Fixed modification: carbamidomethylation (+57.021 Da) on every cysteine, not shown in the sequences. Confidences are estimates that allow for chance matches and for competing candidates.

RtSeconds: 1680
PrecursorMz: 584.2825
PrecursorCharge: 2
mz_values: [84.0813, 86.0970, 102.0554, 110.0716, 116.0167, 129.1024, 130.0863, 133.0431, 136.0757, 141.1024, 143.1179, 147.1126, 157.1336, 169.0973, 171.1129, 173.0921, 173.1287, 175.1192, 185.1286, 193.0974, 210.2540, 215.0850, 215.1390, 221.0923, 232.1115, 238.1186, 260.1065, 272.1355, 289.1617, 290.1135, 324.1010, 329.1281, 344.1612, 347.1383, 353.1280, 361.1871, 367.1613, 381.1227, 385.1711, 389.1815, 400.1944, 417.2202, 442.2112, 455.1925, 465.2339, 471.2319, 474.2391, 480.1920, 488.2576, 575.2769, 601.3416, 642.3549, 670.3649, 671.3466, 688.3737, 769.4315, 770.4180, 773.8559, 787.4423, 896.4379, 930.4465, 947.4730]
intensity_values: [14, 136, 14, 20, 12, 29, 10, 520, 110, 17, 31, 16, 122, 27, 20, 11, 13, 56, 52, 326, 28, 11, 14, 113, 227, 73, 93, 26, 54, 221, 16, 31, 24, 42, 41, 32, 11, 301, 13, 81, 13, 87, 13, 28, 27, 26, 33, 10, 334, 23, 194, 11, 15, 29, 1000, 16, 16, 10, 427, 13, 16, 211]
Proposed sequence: GYCVSIAQNR
Confidence in the match: secure
Formula: C48H78N16O16S
Share of listed intensity explained: 85%
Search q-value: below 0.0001
Protein match: N5-carboxyaminoimidazole ribonucleotide synthase (purK, Q0KE51)
Location: 124-133
Protein's organism: Cupriavidus necator
Observed mass: 1166.550 Da
Peak identities:
86.10,imm(L/I)
133.04,imm(C(cam))
136.08,imm(Y)
157.13,internal IA-CO
175.12,y1
185.13,internal IA
193.10,a2
221.09,b2
232.11,internal CV-CO
260.11,internal CV
272.14,y2-NH3
289.16,y2
324.10,internal YC
329.13,internal CVS-H2O
347.14,internal CVS
353.13,a3
381.12,b3
400.19,y3-NH3
417.22,y3
465.23,y8-H2O 2+
471.23,y4-NH3
474.24,y8 2+
480.19,b4
488.26,y4
575.28,prec-H2O 2+
601.34,y5
670.36,y6-H2O
671.35,y6-NH3
688.37,y6
769.43,y7-H2O
770.42,y7-NH3
787.44,y7
930.45,y8-NH3
947.47,y8

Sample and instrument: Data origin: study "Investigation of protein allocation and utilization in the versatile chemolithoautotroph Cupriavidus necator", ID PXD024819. Derived from Cupriavidus necator H16. Sample conditions: strain: H16 (DSM 428); genome: GCA_000009285.2; material: whole cells; setting: chemostat steady state; medium: minimal medium, ammonium limitation (fructose carbon source); dilution rate: 0.20 per hour. Digestion: trypsin. The instrument in this experiment was Q Exactive HF; ions were fragmented by HCD.